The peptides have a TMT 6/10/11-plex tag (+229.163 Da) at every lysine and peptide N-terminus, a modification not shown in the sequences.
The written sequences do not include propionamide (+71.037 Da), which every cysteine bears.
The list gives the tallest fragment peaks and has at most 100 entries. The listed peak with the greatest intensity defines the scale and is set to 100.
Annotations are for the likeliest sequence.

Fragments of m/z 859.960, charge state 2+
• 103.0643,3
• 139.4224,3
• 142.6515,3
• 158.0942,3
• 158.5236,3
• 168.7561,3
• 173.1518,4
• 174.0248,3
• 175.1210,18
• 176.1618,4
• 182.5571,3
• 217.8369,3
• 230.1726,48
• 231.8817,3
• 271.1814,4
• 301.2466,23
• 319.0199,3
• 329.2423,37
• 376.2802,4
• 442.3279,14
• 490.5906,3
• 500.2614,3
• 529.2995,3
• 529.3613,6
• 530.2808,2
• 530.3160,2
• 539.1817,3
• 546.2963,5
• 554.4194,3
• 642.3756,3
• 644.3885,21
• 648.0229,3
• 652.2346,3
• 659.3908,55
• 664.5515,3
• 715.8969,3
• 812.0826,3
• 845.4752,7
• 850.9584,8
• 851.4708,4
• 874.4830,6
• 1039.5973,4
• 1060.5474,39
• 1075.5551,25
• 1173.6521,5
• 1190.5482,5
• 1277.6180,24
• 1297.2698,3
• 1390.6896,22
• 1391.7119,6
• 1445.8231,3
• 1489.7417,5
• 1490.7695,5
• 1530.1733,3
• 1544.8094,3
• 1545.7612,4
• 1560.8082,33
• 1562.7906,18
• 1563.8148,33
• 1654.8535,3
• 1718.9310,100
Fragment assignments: y1+ +R = 175.1210 | y6+ = 659.3908 | y10+ = 1075.5551 | y12+ +SD = 1277.6180 | y13+ +I = 1390.6896 | b1+ +V = 329.2423 | b2+ +I = 442.3279 | b3+ +S = 529.3613 | b4+ +D = 644.3885 | b6+ +TE = 874.4830 | b8+ +AD = 1060.5474 | b13+ = 1544.8094 | y1-NH3+ = 158.0942 | y2-NH3+ = 271.1814 | a1+ = 301.2466 | parent-H2O++ = 850.9584 | parent+ = 1718.9310 | intact tag = 230.1726
Hits:
- VISDTEADIGSNLR - almost certain
Modified residues: only the fixed ones
Formula: C69[13C]4H124N19[15N]O27
Theoretical neutral mass: 1717.9049 Da
Intensity explained: 67%
Protein match: Contactin-2 (Cntn2, Q61330)
Position in protein: 334-347
Taxon: Mus musculus
Stretches of unproven order: T5-E6, A7-D8, I9-L13

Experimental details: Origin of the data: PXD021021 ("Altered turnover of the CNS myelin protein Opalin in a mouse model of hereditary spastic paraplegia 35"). Derived from Mus musculus. The sample: material: brain myelin; mixed conditions: wild type and FA2H knockout at 6, 13 and 17 months. The digesting enzyme was trypsin. Data were collected on LTQ Orbitrap Velos. Note that fragments of known charge are reported as if singly charged.